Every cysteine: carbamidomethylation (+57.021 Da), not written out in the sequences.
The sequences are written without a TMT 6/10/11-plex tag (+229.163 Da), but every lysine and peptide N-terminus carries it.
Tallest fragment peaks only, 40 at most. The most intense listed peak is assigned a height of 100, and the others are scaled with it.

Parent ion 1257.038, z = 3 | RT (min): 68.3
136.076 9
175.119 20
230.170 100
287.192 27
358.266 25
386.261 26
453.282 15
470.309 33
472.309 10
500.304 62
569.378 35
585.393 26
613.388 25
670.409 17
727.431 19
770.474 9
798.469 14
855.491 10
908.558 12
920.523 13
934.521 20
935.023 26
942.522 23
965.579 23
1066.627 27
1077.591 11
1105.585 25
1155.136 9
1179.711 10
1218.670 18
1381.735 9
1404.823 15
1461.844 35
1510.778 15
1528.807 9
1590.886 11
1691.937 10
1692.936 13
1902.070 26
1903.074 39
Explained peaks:
- 230.170: whole tag
- 500.304: b3+
- 1903.074: y18+ iso1
- 1461.844: y14+
- 569.378: y5+
- 470.309: y4+
- 287.192: b1+
- 1066.627: y10+
- 1902.070: y18+
- 935.023: b14++ iso1
- 585.393: a4+
- 386.261: b2+
- 1105.585: b10+
- 613.388: b4+
- 358.266: a2+
- 942.522: b9+
- 965.579: y9+
- 934.521: b14++
- 175.119: y1+
- 727.431: b6+
- 1218.670: b11+
- 670.409: b5+
- 1404.823: y13+
- 1510.778: b13+
- 453.282: y4-NH3+
- 798.469: b7+
- 1692.936: y16+ iso1
- 908.558: y8+
- 1590.886: y15+
- 1077.591: a10+
- 1179.711: y11+
- 472.309: a3+
- 855.491: b8+
- 1691.937: y16+
- 770.474: a7+
- 1381.735: b12+
- 136.076: Imm-Y
Proposed sequence: GVNIGGAGSYIYEKPLTEGPQITGPIEVPVVR
Confidence in the match: very high
Modifications: only the fixed ones
Molecular formula: C166[13C]8H280N40[15N]2O50
Calculated mass: 3768.0868 Da
Explained intensity: 97%
Bond coverage: 25 of 31
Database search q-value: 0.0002
Measured neutral mass: 3768.092 Da

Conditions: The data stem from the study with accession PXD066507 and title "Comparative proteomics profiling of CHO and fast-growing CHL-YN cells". The sample is from Cricetulus griseus. Recorded for this sample: tmt channels: CHO-K1-IgG cells, CHL-YN-IgG cells, lung tissue (triplicates); fraction: 12. Digestion enzyme: trypsin. Spectra from Orbitrap Fusion Lumos, fragmentation method HCD.